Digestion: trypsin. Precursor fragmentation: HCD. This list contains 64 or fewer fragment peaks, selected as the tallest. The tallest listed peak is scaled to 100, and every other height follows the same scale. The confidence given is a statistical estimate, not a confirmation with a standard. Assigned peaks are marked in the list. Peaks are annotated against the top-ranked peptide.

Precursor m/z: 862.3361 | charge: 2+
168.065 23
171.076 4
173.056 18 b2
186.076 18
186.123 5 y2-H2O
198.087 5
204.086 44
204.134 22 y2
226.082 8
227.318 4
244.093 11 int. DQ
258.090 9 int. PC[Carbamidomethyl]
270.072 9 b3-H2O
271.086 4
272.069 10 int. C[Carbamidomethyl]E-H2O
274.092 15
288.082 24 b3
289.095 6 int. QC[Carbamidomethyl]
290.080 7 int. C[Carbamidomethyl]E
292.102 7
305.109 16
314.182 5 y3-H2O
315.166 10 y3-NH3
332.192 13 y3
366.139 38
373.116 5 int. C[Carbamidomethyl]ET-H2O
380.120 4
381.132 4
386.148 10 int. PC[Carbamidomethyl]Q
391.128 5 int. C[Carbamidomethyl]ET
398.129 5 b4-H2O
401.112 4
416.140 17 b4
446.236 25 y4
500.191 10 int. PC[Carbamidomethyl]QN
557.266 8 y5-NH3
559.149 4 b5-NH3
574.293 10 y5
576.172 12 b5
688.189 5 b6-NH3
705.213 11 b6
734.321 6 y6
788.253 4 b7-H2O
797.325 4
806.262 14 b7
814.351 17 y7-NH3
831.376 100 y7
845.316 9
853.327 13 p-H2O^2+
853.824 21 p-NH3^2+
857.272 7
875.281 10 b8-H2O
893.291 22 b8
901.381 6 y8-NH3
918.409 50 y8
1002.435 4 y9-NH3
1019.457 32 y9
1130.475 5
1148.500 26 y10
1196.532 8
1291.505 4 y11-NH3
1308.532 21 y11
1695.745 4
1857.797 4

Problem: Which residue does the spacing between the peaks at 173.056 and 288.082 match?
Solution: The gap comes to 115.026. The residue that fits is aspartate (D), residue mass 115.027.

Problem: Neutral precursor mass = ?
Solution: The neutral mass is 1722.658 Da, from (m/z − 1.00728) × 2.

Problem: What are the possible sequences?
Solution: DGDQC[Carbamidomethyl]ETSPC[Carbamidomethyl]QNQGK (0.99)